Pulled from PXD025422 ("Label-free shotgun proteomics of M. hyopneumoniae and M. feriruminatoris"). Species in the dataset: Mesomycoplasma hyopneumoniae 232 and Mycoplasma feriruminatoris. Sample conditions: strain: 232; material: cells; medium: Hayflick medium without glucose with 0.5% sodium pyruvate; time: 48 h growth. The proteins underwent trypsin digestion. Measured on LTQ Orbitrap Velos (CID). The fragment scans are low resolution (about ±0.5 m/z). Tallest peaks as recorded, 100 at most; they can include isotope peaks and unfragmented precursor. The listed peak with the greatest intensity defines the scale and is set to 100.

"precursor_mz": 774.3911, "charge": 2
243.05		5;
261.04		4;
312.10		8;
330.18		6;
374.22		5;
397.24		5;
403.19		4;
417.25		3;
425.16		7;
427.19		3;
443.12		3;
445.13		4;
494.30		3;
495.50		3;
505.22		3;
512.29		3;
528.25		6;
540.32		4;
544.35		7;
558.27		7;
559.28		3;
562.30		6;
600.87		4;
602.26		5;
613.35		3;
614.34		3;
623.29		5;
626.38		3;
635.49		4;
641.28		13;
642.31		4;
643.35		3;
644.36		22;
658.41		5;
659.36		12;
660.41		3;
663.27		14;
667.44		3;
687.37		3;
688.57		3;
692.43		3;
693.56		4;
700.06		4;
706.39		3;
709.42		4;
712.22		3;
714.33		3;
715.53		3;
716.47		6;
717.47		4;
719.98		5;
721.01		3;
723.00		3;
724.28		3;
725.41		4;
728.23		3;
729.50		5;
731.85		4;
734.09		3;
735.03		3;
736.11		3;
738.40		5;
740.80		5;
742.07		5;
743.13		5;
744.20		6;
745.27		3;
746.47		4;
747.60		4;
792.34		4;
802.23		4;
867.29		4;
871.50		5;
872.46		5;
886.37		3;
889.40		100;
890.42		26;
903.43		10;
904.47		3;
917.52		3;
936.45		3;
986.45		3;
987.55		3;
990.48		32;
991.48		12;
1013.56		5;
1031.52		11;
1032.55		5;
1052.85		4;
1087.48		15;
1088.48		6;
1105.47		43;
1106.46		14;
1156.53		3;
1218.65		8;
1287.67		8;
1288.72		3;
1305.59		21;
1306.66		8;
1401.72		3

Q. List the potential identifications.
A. LESIDTPETGMINK
Assignment confidence: very likely, 90%

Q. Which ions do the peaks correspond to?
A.
* 374.22 = y3
* 505.22 = y4
* 562.30 = y5
* 663.27 = y6
* 792.34 = y7
* 889.40 = y8
* 990.48 = y9
* 1105.47 = y10
* 1218.65 = y11
* 1305.59 = y12
* 330.18 = b3
* 558.27 = b5
* 659.36 = b6
* 986.45 = b9
* 1287.67 = b12
* 1401.72 = b13
* 871.50 = y8-H2O
* 872.46 = y8-NH3
* 1087.48 = y10-H2O
* 644.36 = y12-H2O^2
* 312.10 = b3-H2O
* 425.16 = b4-H2O
* 540.32 = b5-H2O
* 641.28 = b6-H2O
* 738.40 = b7-H2O
* 1156.53 = b11-H2O
* 559.28 = b5 M+1
* 660.41 = b6 M+1
* 890.42 = y8 M+1
* 991.48 = y9 M+1
* 1106.46 = y10 M+1
* 1288.72 = b12 M+1
* 1306.66 = y12 M+1

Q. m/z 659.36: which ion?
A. That peak, m/z 659.36, is b6: the first 6 residues (LESIDT), charge 1+.

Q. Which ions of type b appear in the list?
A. b3, b5, b6, b9, b12 and b13.

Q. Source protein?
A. Lipoprotein (mhp379, Q600S5, Mesomycoplasma hyopneumoniae), residues 128 to 141.